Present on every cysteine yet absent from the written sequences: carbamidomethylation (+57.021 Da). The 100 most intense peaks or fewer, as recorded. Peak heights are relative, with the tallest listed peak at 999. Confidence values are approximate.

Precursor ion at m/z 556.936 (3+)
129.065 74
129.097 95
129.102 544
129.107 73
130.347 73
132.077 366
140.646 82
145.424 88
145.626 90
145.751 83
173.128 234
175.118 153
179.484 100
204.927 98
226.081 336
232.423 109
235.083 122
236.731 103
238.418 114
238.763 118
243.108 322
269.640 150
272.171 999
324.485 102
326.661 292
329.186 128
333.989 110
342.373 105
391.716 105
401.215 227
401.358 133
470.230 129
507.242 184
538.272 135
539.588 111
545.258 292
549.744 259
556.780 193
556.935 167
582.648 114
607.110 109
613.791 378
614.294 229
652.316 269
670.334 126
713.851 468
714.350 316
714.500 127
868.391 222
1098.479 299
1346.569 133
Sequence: NQSLKTETDNHEPR
Conf.: 99%
PTMs: none
Chemical formula: C67H109N23O27
Theoretical neutral mass: 1667.7863 Da
Bond coverage: 10 of 13
Ions assigned: y1 175.118, y2 272.171, y3 401.215, y4 538.272, y4++ 269.640, y5 652.316, y5++ 326.661, y7 868.391, y9 1098.479, y9++ 549.744, y10++ 613.791, y11++ 670.334, y12++ 713.851, b2 243.108, b2-NH3 226.081, precursor+++ 556.935, y10++ isotope 614.294, y12++ isotope 714.350

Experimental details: Enzymatic digestion was performed using trypsin. The instrument was Orbitrap Fusion.